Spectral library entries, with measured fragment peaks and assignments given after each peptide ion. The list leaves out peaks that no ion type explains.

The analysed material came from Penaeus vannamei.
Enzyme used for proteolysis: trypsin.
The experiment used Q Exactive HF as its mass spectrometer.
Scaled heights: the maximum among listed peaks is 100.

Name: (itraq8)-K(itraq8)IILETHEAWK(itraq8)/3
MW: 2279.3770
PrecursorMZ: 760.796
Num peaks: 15
110.072 100 Imm-H
369.256 37 b1^2
425.798 42 b2^2
451.320 79 y1
482.342 39 b3^2
538.886 17 b4^2
603.411 23 b5^2
637.401 31 y2
644.930 17 b6-H2O^2
653.931 18 b6^2
708.441 45 y3
737.510 20 b1
786.976 36 b8^2
822.500 20 b9^2
837.487 29 y4
Estimated probability: 99%